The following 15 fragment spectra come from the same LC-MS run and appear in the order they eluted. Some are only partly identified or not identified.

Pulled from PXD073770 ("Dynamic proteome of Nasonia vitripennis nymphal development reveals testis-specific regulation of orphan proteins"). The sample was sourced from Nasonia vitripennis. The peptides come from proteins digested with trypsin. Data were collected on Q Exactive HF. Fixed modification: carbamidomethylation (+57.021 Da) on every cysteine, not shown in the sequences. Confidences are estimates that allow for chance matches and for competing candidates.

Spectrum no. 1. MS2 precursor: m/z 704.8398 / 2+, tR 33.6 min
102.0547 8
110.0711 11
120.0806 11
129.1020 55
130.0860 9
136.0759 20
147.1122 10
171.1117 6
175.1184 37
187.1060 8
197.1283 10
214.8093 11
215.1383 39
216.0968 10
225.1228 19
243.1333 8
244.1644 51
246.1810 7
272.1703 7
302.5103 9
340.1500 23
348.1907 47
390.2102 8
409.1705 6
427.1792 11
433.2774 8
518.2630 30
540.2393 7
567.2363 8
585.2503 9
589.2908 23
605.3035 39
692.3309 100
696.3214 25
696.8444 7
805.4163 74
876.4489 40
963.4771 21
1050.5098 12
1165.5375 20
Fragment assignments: y1 at 175.1184; y3 at 390.2102; y5 at 518.2630; y6 at 605.3035; y7 at 692.3309; y8 at 805.4163; y9 at 876.4489; y10 at 963.4771; y11 at 1050.5098; y12 at 1165.5375; b2 at 243.1333; b2-H2O at 225.1228; b3-H2O at 340.1500; b4-H2O at 427.1792; b6-H2O at 585.2503; a1 at 102.0547; a2 at 215.1383; int. SQ at 216.0968
Leading candidate: ELDSSALSSGASQR as its M+1 isotope
Posterior probability: 99%
Modified residues: none | Organism: Nasonia vitripennis | Order taken from the database: E1-L2, G10-A11, S12-Q13

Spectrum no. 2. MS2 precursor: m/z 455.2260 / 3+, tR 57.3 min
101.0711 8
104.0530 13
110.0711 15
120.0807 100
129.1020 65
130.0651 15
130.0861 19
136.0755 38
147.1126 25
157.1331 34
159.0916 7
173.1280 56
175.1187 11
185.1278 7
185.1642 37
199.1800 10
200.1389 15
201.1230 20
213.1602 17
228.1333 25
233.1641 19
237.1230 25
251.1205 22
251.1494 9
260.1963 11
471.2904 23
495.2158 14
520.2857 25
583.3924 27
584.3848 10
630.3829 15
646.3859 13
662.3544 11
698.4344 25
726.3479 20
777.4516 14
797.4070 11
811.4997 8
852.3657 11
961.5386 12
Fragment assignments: y1 at 175.1187; y4 at 520.2857; y7 at 852.3657; y8^2 at 495.2158; a2 at 233.1641; imm H at 110.0711; imm F at 120.0807
Leading candidate: FLLHGCDPFTR as its M+1 isotope
Posterior probability: 75%

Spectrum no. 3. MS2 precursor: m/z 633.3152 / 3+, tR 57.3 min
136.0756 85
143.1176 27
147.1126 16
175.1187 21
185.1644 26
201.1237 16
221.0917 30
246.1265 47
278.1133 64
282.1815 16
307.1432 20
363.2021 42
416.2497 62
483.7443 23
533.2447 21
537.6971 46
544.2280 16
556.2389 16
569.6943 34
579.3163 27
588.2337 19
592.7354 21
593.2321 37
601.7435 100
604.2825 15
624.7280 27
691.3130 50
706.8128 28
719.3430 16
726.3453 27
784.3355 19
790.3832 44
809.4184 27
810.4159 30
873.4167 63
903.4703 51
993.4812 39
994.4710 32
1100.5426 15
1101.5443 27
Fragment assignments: y1 at 175.1187; y4 at 533.2447; y5 at 604.2825; y6 at 691.3130; y7 at 790.3832; y8 at 903.4703; b7 at 784.3355; b9 at 994.4710
Leading candidate: FSPNHSNPIIVSAGWDR as its M+1 isotope
Posterior probability: 90%
Modified residues: none | Order taken from the database: F1-N7, P8-I9, G14-D16

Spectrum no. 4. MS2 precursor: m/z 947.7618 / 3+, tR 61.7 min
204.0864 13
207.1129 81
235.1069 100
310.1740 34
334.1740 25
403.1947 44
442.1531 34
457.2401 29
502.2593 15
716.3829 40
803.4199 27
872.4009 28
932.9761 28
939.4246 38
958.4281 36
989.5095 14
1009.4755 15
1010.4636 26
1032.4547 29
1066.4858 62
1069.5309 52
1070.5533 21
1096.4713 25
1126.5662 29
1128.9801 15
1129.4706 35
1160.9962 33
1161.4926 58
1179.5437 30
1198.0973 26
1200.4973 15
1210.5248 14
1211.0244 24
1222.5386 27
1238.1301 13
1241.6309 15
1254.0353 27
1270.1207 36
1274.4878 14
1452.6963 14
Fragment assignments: y8 at 1009.4755; y9 at 1066.4858; y12 at 1452.6963; y14^2 at 872.4009; y16^2 at 958.4281; y18^2 at 1096.4713; y19^2 at 1160.9962; y20^2 at 1210.5248; y21^2 at 1254.0353; b2 at 235.1069; b3 at 334.1740; b4-H2O at 403.1947; b5-H2O at 502.2593; b11-CH4SO at 1161.4926; a2 at 207.1129; y20^2 isotope at 1211.0244
Leading candidate: AYVSVEEM(+15.99)GDQYCLLGPYKENCAK as its M+1 isotope
Posterior probability: 90%
Modified residues: oxidation on M8 | Order taken from the database: A1-Y2, E7-M8, G9-D10, Q11-Y12, C13-L15, P17-K24

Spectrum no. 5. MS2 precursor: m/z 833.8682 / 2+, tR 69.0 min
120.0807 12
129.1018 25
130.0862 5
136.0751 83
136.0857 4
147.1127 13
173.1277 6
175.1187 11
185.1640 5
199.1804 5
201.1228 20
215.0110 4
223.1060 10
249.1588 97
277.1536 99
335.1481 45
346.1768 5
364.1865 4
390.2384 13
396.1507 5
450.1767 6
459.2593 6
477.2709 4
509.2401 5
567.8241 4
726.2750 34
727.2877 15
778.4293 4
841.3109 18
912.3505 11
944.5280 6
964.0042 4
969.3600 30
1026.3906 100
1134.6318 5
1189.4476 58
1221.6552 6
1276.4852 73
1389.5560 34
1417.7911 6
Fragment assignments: y1 at 175.1187; y2 at 335.1481; y3 at 450.1767; y5 at 726.2750; y6 at 841.3109; y7 at 912.3505; y8 at 969.3600; y9 at 1026.3906; y10 at 1189.4476; y11 at 1276.4852; y12 at 1389.5560; b2 at 277.1536; b3 at 390.2384; b4 at 477.2709; b4-H2O at 459.2593; a2 at 249.1588; int. LS-CO at 173.1277; int. LS at 201.1228; int. LSY-H2O at 346.1768; int. LSY at 364.1865; imm F at 120.0807; imm Y at 136.0751
Leading candidate: YLLSYGGADFEDCR as its M+1 isotope
Posterior probability: 99%
Modified residues: only the fixed ones | Organism: Nasonia vitripennis | Order taken from the database: Y1-L2, F10-E11

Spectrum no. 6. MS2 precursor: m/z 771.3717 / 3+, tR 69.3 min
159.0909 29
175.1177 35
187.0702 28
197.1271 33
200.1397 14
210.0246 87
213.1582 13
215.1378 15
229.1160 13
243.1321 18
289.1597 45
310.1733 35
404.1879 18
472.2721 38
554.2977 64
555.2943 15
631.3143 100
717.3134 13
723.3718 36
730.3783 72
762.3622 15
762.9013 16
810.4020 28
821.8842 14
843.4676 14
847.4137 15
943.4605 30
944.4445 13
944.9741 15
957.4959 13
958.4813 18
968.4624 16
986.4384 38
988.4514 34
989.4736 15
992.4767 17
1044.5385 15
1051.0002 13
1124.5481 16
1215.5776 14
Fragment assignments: y1 at 175.1177; y2 at 289.1597; y3 at 404.1879; y5 at 631.3143; y6 at 730.3783; y7 at 843.4676; y8 at 957.4959; y9 at 1044.5385
Leading candidate: QIGEFYGATEGNSNLVNIDNR as its M+1 isotope
Posterior probability: 90%
Modified residues: none | Organism: Nasonia vitripennis | Order taken from the database: Q1-N12, N17-I18

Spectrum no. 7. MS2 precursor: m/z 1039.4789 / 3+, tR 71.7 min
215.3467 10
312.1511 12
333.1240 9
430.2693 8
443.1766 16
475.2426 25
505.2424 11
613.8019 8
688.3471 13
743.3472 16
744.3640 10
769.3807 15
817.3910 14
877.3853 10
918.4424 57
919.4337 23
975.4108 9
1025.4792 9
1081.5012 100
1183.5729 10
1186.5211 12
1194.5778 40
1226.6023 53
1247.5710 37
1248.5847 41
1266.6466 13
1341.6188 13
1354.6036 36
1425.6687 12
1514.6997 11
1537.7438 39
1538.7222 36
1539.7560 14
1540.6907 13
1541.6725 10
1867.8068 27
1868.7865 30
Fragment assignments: y3 at 475.2426; y5 at 688.3471; y6 at 817.3910; y7 at 918.4424; y8 at 1081.5012; y9 at 1194.5778; y10 at 1354.6036; y11 at 1425.6687; y12 at 1540.6907; y15 at 1867.8068; y19^2 at 1186.5211; b7 at 743.3472; b11 at 1247.5710; y14-NH3^2 at 877.3853; b9-H2O at 919.4337; int. PTED at 443.1766; int. PPFY at 505.2424; b11 isotope at 1248.5847
Leading candidate: NQKPM(+15.99)GAPPFYPTEDACIYTENVNWR as its M+2 isotope
Posterior probability: 90%
Modified residues: oxidation on M5 | Organism: Nasonia vitripennis | Order taken from the database: N1-A7, P8-Y11, P12-E14, N22-V23, N24-R26

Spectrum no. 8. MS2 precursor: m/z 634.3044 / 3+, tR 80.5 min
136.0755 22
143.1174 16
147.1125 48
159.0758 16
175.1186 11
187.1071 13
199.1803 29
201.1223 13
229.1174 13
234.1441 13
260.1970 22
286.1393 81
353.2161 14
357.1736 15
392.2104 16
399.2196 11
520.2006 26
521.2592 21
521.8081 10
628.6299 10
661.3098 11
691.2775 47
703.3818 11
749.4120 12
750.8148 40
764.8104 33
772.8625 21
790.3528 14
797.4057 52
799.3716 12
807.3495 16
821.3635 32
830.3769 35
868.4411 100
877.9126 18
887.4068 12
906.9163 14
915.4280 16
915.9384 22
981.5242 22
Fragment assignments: y1 at 147.1125; y2 at 260.1970; y6 at 749.4120; y13^2 at 772.8625; y14^2 at 830.3769; y16^2 at 915.4280; b4 at 357.1736; y14-H2O^2 at 821.3635; y15-H2O^2 at 877.9126; y16-NH3^2 at 906.9163; parent-NH3^3 at 628.6299; int. GID at 286.1393
Leading candidate: AGIDATQQTDIDNFLLK + a calcium ion in place of two protons (+37.947 Da) (site open)
Posterior probability: 40%

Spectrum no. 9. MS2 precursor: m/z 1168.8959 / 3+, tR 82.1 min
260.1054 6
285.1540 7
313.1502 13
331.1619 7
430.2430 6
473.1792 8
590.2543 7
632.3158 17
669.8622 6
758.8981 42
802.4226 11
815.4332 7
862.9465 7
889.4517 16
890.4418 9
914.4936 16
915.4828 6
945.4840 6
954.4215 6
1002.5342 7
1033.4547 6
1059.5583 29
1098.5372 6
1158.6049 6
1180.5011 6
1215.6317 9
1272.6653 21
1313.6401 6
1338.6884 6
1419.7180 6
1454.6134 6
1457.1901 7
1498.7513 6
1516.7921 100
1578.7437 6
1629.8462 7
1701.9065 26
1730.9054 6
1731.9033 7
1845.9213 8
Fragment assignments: y6 at 632.3158; y8 at 802.4226; y9 at 889.4517; y10 at 1002.5342; y11 at 1059.5583; y12 at 1158.6049; y13 at 1215.6317; y14 at 1272.6653; y15 at 1419.7180; y16 at 1516.7921; y16^2 at 758.8981; y17 at 1629.8462; y17^2 at 815.4332; y18 at 1730.9054; y19 at 1845.9213; y28^2 at 1457.1901; b4 at 331.1619; b6 at 590.2543; b10 at 1033.4547; b11 at 1180.5011; y16-H2O at 1498.7513; b4-H2O at 313.1502; b5-H2O at 473.1792; b13-NH3 at 1454.6134; int. VC at 260.1054; y18 isotope at 1731.9033
Leading candidate: SGSVCVNDTIM(+15.99)QYSVDTLPFGGVGLSGIGAYHGK as its M+2 isotope
Posterior probability: 99%
Modified residues: oxidation on M11 | Organism: Nasonia vitripennis | Order taken from the database: S1-V4, C5-V6, N7-I10, Q12-V15, G27-I28, G29-K34

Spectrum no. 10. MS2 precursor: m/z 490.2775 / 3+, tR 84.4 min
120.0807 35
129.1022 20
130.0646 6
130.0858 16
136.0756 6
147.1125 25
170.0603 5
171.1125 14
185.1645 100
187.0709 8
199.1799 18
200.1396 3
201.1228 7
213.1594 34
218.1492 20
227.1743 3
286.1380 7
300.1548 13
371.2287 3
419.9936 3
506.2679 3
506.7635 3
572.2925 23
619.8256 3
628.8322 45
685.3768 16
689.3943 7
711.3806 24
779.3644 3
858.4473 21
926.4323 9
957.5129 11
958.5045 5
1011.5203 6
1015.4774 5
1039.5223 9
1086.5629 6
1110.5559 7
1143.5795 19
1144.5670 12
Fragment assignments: nothing assigned
Leading candidate: unknown

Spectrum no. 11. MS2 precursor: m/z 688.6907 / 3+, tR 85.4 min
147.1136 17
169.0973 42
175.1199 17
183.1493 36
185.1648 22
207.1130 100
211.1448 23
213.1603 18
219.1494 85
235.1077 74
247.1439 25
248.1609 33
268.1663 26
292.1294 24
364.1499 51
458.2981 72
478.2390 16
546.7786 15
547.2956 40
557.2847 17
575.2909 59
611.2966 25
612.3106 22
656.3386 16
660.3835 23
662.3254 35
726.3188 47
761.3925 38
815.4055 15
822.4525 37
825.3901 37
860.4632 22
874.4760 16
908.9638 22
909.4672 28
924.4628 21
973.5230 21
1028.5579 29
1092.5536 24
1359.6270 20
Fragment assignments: y1 at 147.1136; y2 at 248.1609; y4 at 458.2981; y16^2 at 908.9638; b2 at 247.1439; a2 at 219.1494; y16^2 isotope at 909.4672
Leading candidate: VFSDVMSDLHFVIDPITK as its M+1 isotope
Posterior probability: 60%

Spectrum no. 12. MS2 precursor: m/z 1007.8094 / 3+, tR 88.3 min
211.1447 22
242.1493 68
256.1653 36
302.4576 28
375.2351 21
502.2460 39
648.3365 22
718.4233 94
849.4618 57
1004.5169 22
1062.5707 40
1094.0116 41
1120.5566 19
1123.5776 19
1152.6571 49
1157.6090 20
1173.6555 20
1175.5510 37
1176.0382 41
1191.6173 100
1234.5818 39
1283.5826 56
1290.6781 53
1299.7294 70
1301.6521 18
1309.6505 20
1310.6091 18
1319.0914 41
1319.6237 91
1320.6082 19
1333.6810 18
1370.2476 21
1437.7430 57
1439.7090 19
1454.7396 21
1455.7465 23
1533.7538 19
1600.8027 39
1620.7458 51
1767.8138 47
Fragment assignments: y5 at 648.3365; y10 at 1234.5818; y11 at 1333.6810; y13 at 1533.7538; y14 at 1620.7458; y15 at 1767.8138; y18^2 at 1094.0116; y19^2 at 1175.5510; y21^2 at 1283.5826; y22^2 at 1319.0914; b3 at 256.1653; y22-NH3^2 at 1310.6091
Leading candidate: AALQASEYYQQFSAEVDDLKDWLSDK as its M+1 isotope
Posterior probability: 85%
Modified residues: none | Order taken from the database: A1-L3, S6-E7, Y9-Q11, A14-E15, D17-D21, W22-K26

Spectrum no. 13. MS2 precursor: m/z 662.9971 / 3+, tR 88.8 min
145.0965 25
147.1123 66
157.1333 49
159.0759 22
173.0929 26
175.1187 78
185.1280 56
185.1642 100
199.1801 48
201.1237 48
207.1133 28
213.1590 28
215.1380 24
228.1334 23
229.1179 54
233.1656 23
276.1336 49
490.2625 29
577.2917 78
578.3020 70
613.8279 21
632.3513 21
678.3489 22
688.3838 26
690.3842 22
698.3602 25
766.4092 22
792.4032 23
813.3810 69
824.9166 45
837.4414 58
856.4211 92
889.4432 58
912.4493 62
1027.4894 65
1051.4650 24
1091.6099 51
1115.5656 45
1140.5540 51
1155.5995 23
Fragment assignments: y1 at 175.1187; y4 at 490.2625; y5 at 577.2917; y6 at 690.3842; y7 at 837.4414; y15^2 at 856.4211; b2 at 276.1336; b9 at 1051.4650
Leading candidate: FQELDGIPEVFLSSLDR with a sodium ion in place of a proton (+21.982 Da) (unlocalised)
Posterior probability: 40%

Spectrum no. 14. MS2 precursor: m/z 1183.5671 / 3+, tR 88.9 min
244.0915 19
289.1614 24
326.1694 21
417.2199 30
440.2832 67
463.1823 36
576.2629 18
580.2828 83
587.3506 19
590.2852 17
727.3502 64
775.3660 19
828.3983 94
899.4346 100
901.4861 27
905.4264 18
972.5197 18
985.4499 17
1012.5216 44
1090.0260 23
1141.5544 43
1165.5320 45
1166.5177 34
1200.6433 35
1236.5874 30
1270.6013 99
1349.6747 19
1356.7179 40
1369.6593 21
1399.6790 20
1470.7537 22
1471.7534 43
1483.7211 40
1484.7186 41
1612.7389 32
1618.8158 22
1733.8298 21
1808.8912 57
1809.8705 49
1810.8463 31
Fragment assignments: y2 at 289.1614; y3 at 417.2199; y4 at 580.2828; y5 at 727.3502; y6 at 828.3983; y7 at 899.4346; y8 at 1012.5216; y9 at 1141.5544; y10 at 1270.6013; y11 at 1369.6593; y12 at 1483.7211; y13 at 1612.7389; y15 at 1808.8912; b4 at 463.1823; b5 at 576.2629; b7 at 775.3660; b11 at 1236.5874; b12 at 1349.6747; int. EN at 244.0915; int. PVE at 326.1694; y12 isotope at 1484.7186
Leading candidate: FDEAIAQYNLAIETCPVENVEELATFYQNR as its M+1 isotope
Posterior probability: 80%
Also possible: FDEAIAQYNLAIETCPVEN(+0.98)VEELATFYQNR - 15%
Organism: Nasonia vitripennis

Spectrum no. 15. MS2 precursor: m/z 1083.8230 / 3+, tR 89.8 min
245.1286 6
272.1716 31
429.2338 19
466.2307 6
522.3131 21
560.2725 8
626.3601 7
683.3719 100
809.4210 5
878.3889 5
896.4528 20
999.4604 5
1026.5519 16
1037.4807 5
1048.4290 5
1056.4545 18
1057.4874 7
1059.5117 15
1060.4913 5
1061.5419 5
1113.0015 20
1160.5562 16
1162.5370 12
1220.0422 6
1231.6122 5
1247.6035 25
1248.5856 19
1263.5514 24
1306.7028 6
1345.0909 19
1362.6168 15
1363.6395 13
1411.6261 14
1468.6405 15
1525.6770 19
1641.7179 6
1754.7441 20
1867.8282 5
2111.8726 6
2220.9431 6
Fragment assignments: y2 at 272.1716; y4 at 522.3131; y7 at 809.4210; y8 at 896.4528; y9 at 1059.5117; y10 at 1160.5562; y11 at 1247.6035; y12 at 1362.6168; y13 at 1525.6770; y15 at 1754.7441; y16 at 1867.8282; y18 at 2111.8726; y18^2 at 1056.4545; y19^2 at 1113.0015; y20^2 at 1162.5370; y21^2 at 1220.0422; y22^2 at 1263.5514; y23^2 at 1345.0909; b4 at 429.2338; b5 at 560.2725
Leading candidate: SLIDMYSDVLDELNDYDSTYSTADHLPR as its M+1 isotope
Posterior probability: 99%
Modified residues: none | Order taken from the database: S1-D4, D11-E12, N14-D15, T22-D24, H25-L26, P27-R28